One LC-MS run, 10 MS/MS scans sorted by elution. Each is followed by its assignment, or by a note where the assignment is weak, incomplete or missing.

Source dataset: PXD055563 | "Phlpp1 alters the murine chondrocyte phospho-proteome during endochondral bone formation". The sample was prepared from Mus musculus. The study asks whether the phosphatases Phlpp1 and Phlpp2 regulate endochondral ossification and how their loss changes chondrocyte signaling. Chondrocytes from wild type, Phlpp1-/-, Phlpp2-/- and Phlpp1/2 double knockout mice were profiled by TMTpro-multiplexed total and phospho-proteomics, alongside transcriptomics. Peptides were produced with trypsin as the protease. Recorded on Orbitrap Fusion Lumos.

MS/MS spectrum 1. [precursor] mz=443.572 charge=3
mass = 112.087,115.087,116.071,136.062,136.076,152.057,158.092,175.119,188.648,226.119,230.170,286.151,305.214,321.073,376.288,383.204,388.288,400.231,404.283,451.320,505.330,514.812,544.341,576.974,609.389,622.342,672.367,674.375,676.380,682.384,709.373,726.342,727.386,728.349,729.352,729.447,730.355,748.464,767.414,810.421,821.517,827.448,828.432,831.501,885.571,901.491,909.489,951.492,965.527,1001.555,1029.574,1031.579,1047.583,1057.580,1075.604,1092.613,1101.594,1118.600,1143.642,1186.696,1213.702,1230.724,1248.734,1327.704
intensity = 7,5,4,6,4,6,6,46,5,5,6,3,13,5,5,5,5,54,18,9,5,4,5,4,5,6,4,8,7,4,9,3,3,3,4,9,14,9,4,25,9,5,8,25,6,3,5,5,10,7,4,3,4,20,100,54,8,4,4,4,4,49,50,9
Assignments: y3 (400.231), y1 (175.119), b5-H3PO4 (831.501), b1 (404.283), cleaved tag (305.214), b4 (748.464), R-NH3 immonium (112.087), y1-NH3 (158.092), y3-NH3 (383.204), b2 (505.330), y7-H3PO4 (827.448), a1 (376.288), y2-NH3 (286.151)
Rank 1: [TMTpro]-VTSRT[Phospho]PQR
Match confidence: 0.90
Could also be: none
Formula: C46[13C]7H95N16[15N]2O19P; Monoisotopic mass: 1327.6934 Da; Precursor neutral mass: 1327.694 Da

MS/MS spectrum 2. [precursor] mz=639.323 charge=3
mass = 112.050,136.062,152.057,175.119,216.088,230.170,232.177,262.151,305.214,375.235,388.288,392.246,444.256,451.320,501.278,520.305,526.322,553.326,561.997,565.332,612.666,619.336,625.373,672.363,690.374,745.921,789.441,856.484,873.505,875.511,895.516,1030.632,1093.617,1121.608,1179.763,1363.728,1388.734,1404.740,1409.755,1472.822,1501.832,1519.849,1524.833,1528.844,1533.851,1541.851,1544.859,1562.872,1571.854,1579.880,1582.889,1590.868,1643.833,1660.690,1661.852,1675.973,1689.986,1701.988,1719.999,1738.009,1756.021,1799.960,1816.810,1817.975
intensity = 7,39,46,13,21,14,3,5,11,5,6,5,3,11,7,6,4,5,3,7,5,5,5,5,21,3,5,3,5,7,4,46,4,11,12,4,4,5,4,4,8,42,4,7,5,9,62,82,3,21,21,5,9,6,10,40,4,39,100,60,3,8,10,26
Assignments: y7-H3PO4 (1030.632), b4-H3PO4 (690.374), y1 (175.119), cleaved tag (305.214), y5-H3PO4 (501.278), b2 (520.305), y3 (375.235), y2 (262.151), b1 (392.246), y4-H3PO4 (444.256)
Rank 1: [TMTpro]-SQTS[Phospho]PK[TMTpro]GS[Phospho]LSR
Match confidence: 0.60
Could also be: [TMTpro]-SQT[Phospho]SPK[TMTpro]GS[Phospho]LSR, probability 0.25
Precursor neutral mass: 1914.947 Da

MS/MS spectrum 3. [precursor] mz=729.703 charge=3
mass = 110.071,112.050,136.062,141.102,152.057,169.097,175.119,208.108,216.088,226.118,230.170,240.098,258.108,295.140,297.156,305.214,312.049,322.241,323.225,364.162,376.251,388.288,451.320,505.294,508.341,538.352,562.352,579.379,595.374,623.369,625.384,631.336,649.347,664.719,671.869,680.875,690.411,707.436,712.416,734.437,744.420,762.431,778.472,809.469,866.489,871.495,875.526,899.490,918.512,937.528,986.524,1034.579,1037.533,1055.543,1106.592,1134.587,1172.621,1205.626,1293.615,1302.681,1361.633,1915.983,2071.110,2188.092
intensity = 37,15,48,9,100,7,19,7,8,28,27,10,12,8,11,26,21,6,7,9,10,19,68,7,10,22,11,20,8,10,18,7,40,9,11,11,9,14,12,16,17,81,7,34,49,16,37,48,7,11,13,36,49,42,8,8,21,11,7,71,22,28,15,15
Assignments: b5 (762.431), y1 (451.320), y6 (866.489), b6 (899.490), b8-H3PO4 (1055.543), b4 (649.347), H immonium (110.071), y8 (1034.579), y5 (809.469), internal PAG (226.118), cleaved tag (305.214), y2 (538.352), y3 (625.384), b5-H2O (744.420), a6 (871.495), a5 (734.437), b7 (986.524), y4 (712.416), y7 (937.528), b1 (376.251), b2 (505.294), b4-H2O (631.336)
Rank 1: [TMTpro]-AEGSLHSS[Phospho]PAGPSSSK[TMTpro]
Match confidence: 0.98
Could also be: none
Formula: C77[13C]14H150N21[15N]4O34P; Monoisotopic mass: 2186.0866 Da; Precursor neutral mass: 2186.087 Da

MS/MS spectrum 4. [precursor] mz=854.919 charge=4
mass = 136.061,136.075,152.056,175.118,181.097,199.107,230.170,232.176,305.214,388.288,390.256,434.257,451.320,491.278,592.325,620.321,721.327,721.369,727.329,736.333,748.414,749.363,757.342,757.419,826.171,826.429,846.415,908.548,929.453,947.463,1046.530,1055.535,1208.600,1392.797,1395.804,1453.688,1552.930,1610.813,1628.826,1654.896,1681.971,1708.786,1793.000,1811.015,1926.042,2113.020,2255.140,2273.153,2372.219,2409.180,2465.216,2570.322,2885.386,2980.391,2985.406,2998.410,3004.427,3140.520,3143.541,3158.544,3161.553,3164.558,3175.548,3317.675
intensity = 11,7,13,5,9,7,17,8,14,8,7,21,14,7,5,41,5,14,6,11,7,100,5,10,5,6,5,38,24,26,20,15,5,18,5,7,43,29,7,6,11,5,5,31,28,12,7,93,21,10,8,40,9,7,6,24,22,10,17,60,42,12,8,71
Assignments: b4 (749.363), y14-H3PO4 (2273.153), y8 (1552.930), b3 (620.321), y17-H3PO4 (2570.322), y5 (908.548), y10 (1811.015), y11 (1926.042), b6 (947.463), b6-H2O (929.453), y15-H3PO4 (2372.219), b1 (434.257), b7 (1046.530), cleaved tag (305.214), y1 (451.320), a4 (721.369), y9 (1681.971), internal PT-H2O (181.097), Y immonium (136.075), b2 (491.278), y4 2+ (390.256), internal PT (199.107), a3 (592.325), b5 (846.415), y10-H2O (1793.000)
Rank 1: [TMTpro]-EGEEPTVYS[Phospho]DDEEPK[TMTpro]DETARK[TMTpro]
Match confidence: 0.98
Could also be: none
Formula: C124[13C]21H230N29[15N]6O56P; Monoisotopic mass: 3415.6490 Da; Precursor neutral mass: 3415.647 Da

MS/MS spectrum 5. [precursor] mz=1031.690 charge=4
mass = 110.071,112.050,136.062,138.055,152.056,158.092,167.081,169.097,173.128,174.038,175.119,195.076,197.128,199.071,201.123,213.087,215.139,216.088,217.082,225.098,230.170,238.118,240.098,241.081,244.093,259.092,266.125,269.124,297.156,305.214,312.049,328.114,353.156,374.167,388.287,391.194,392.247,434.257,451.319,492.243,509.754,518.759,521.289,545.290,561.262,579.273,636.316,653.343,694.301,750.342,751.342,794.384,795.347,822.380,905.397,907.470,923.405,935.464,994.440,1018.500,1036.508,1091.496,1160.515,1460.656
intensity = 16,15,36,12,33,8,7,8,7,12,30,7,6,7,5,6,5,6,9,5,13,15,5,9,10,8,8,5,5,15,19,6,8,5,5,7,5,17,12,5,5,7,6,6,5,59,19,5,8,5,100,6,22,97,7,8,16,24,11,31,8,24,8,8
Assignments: b4 (751.342), b5 (822.380), y5 (579.273), b7-H2O (1018.500), y1 (175.119), y10 (1091.496), b6 (935.464), y7 (795.347), b3 (636.316), b1 (434.257), H immonium (110.071), y8 (923.405), cleaved tag (305.214), y9 (994.440), internal NE (244.093), internal EE-H2O (241.081), internal SE (217.082), a6 (907.470), internal PA (169.097), y6 (694.301), internal HQ (266.125), internal SHQ (353.156), y15-H3PO4 (1460.656), y11-H3PO4 (1160.515), internal EE (259.092), y1-NH3 (158.092), b7 (1036.508), y3 (391.194), internal TV-CO (173.128), y8-H2O (905.397), internal SE-H2O (199.071), internal LT-H2O (197.128), a5 (794.384), b2 (521.289), y3-NH3 (374.167), internal LT (215.139), internal SH (225.098), internal PAQ (297.156), y5-H2O (561.262), y4 (492.243), internal TV (201.123)
Rank 1: [TMTpro]-ESDDALTVNEETSEESHQMEGSGVS[Phospho]PAQTDSTSER
Match confidence: 0.90
Could also be: none
Formula: C154[13C]7H257N44[15N]2O76PS; Monoisotopic mass: 4122.7293 Da; Precursor neutral mass: 4122.731 Da

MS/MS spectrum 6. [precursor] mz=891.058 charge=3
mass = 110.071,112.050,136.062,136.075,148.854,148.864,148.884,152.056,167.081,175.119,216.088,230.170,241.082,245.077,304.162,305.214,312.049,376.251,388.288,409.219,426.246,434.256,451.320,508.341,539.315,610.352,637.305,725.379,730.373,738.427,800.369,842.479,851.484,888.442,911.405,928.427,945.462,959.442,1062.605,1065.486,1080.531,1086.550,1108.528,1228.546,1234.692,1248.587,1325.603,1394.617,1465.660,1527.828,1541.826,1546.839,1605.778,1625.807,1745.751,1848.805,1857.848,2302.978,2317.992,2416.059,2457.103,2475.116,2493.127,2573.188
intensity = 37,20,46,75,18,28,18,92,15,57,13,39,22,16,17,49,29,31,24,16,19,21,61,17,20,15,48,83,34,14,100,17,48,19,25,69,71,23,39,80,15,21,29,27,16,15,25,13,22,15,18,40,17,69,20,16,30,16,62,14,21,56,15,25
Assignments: y7 (800.369), b4 (725.379), y9 (1065.486), Y immonium (136.075), b6 (945.462), y8 (928.427), y1 (175.119), cleaved tag (305.214), y6 (637.305), H immonium (110.071), b1 (376.251), b7 (1108.528), y10 (1228.546), y11 (1325.603), y8-NH3 (911.405), y13-H3PO4 (1465.660), b2 (539.315), b5 (888.442), y16-H3PO4 (1848.805), b9-H3PO4 (1248.587), b3 (610.352), a7 (1080.531), y12-H3PO4 (1394.617)
Rank 1: [TMTpro]-AYADYGYAS[Phospho]PYHQYGGAYNR
Match confidence: 0.99
Could also be: none
Formula: C113[13C]7H161N28[15N]2O38P; Monoisotopic mass: 2670.1501 Da; Precursor neutral mass: 2670.152 Da

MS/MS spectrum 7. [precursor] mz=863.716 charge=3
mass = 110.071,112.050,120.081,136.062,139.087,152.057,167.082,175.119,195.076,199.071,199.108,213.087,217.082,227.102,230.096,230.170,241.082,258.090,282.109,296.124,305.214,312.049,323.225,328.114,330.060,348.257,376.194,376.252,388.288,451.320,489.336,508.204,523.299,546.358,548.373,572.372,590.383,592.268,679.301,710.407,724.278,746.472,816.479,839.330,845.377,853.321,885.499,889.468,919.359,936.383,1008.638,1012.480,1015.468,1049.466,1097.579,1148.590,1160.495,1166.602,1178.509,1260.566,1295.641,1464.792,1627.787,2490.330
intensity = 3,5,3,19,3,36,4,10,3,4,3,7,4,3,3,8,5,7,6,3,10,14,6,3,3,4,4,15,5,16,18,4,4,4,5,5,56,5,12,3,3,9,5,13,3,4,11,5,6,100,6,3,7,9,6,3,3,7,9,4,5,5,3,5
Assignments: y8 (936.383), b3 (590.383), b2 (489.336), b1 (376.252), y7 (839.330), y6 (679.301), b6-H3PO4 (885.499), y1 (175.119), cleaved tag (305.214), y10 (1178.509), y9 (1049.466), internal PD (213.087), internal PC[Carbamidomethyl] (258.090), y8-NH3 (919.359), b8-H3PO4 (1097.579), y5 (592.268), b3-H2O (572.372), b5 (816.479), internal SE-H2O (199.071), internal SE (217.082), a1 (348.257), y3 (376.194), internal PE (227.102), internal PC[Carbamidomethyl]-CO (230.096), y10-H2O (1160.495), internal TP (199.108)
Rank 1: [TMTpro]-ALTPES[Phospho]PDSEELPC[Carbamidomethyl]SSENSR
Match confidence: 0.98
Could also be: none
Formula: C96[13C]7H167N26[15N]2O45PS; Monoisotopic mass: 2588.1274 Da; Precursor neutral mass: 2588.126 Da

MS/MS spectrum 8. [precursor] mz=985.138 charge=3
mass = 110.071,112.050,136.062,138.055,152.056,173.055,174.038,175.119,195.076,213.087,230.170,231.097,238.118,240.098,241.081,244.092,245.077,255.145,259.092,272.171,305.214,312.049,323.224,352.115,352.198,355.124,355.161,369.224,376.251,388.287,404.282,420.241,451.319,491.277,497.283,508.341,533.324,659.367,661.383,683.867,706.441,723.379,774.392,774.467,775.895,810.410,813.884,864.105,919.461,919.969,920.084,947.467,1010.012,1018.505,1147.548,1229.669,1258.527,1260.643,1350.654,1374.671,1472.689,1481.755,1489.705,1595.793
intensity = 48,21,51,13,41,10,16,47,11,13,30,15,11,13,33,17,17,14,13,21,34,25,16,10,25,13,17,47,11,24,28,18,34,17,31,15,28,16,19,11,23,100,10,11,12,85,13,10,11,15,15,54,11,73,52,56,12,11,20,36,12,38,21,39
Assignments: y6 (723.379), y7 (810.410), y9 (1018.505), b9-H3PO4 (1229.669), y8 (947.467), y10 (1147.548), H immonium (110.071), y3 (369.224), y1 (175.119), b12-H3PO4 (1595.793), b11-H3PO4 (1481.755), y12 (1374.671), cleaved tag (305.214), y4 (497.283), b2 (533.324), b1 (404.282), y3-NH3 (352.198), y2 (272.171), y13 (1489.705), b3 (661.383), internal PEQ (355.161), b14-H3PO4 2+ 13C (919.969), y2-NH3 (255.145), y14 2+ (813.884), y11 (1260.643), b4 (774.467), b14-H3PO4 2+ (919.461), b10-H3PO4 2+ (683.867)
Rank 1: [TMTpro]-VEQLS[Phospho]SGLEHDNLEAHSPEQPPR
Match confidence: 0.75
Could also be: [TMTpro]-VEQLSS[Phospho]GLEHDNLEAHSPEQPPR, probability 0.25
Precursor neutral mass: 2952.392 Da

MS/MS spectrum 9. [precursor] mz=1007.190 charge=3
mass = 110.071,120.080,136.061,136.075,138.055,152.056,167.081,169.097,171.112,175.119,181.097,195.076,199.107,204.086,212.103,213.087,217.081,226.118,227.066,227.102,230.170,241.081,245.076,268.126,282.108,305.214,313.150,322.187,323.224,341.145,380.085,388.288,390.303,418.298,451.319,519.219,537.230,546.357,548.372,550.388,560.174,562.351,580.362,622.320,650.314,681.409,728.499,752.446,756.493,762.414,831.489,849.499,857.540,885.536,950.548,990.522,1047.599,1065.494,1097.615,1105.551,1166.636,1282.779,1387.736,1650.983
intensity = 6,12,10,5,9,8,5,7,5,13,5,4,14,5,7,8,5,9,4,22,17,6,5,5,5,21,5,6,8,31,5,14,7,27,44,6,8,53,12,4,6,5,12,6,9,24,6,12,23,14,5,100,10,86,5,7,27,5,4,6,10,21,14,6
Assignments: y5 (849.499), b5 (885.536), b2 (546.357), y1 (451.319), internal PEN (341.145), b1 (418.298), y7 (1047.599), y3 (681.409), b4 (756.493), internal EP (227.102), cleaved tag (305.214), y10 (1387.736), internal PT (199.107), y2 (580.362), y4 (752.446), b8-H3PO4 (1166.636), a5 (857.540), internal QP (226.118), internal PD (213.087), a1 (390.303), internal PA (169.097), internal NP (212.103), a4 (728.499), internal PT-H2O (181.097), y6 (950.548), internal NPT (313.150), internal GL (171.112), y5-H2O (831.489), internal PDS[Phospho] (380.085), y2-H2O (562.351), b7 (1097.615)
Rank 1: [TMTpro]-IQPLEPDS[Phospho]PTGLPENPTPATEK[TMTpro]
Match confidence: 0.95
Could also be: none
Formula: C118[13C]14H214N27[15N]4O46P; Monoisotopic mass: 3018.5448 Da; Precursor neutral mass: 3018.548 Da

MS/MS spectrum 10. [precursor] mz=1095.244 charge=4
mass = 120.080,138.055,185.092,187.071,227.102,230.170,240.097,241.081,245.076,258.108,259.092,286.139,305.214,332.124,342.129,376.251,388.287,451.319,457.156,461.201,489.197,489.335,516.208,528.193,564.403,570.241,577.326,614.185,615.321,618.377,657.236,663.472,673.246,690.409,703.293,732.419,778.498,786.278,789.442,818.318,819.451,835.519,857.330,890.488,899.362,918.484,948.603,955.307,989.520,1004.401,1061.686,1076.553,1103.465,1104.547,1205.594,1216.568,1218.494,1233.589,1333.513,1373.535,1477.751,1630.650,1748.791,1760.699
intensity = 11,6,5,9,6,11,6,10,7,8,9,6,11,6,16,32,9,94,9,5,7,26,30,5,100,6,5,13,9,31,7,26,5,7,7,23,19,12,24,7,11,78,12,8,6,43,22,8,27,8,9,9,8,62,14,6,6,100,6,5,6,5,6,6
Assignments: y2 (564.403), b9 (1233.589), y1 (451.319), y5 (835.519), b8 (1104.547), b6 (918.484), b1 (376.251), b3 (618.377), b7 (989.520), y3 (663.472), b2 (489.335), b5 (789.442), b4 (732.419), y6 (948.603), y4 (778.498), internal DEP (342.129), a9 (1205.594), internal PSFS[Phospho]D (614.185), cleaved tag (305.214), F immonium (120.080), internal EE-H2O (241.081), a8 (1076.553), internal GE (187.071), y7 (1061.686), internal DPED (457.156), internal EE (259.092), a6 (890.488), internal GEA (258.108), internal PEDFVD (703.293), internal DE (245.076), internal PEDF (489.197), b14-H3PO4 (1748.791), internal GEA-H2O (240.097), b9-NH3 (1216.568), internal EP (227.102), internal LGD (286.139), internal PS (185.092), internal EPSF (461.201)
Rank 1: [TMTpro]-ALENGEADEPSFS[Phospho]DPEDFVDDVS[Phospho]EEELLGDVLK[TMTpro]
Match confidence: 0.45
Could also be: [TMTpro]-ALENGEADEPS[Phospho]FSDPEDFVDDVS[Phospho]EEELLGDVLK[TMTpro], probability 0.40; [TMTpro]-ALENGEADEPS[Phospho]FS[Phospho]DPEDFVDDVSEEELLGDVLK[TMTpro], probability 0.10
Precursor neutral mass: 4376.947 Da